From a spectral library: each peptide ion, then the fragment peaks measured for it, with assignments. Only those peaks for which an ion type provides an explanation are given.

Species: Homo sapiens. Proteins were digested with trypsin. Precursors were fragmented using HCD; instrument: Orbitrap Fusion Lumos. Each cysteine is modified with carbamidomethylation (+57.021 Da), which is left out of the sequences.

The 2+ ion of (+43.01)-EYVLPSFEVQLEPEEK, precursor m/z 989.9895
120.081[26] "imm(F)"
129.102[19] "y1-H2O"
136.076[47] "imm(Y)"
147.113[7] "y1"
173.056[38] "b1"
185.092[7] "internal PS"
199.108[7] "internal EP-CO"
227.104[10] "internal EP"
258.145[9] "y2-H2O"
276.155[8] "y2"
308.124[6] "a2"
336.119[100] "b2"
357.177[7] "internal EVQ"
407.192[11] "a3"
435.188[38] "b3"
461.204[23] "internal PSFE"
502.251[43] "y4"
560.274[14] "internal PSFEV"
613.284[7] "y5-H2O"
631.295[7] "y5"
688.332[12] "internal PSFEVQ"
744.378[8] "y6"
872.439[7] "y7"
971.509[6] "y8"
1431.701[23] "y12"
Reliability: very likely

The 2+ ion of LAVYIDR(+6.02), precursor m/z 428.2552
136.076[26] "imm(Y)"
157.134[55] "a2"
181.140[63] "y1"
185.129[49] "b2"
279.140[19] "y2-NH3"
296.169[14] "y2"
409.252[42] "y3"
572.316[100] "y4"
671.385[85] "y5"
742.422[51] "y6"
Reliability: near certain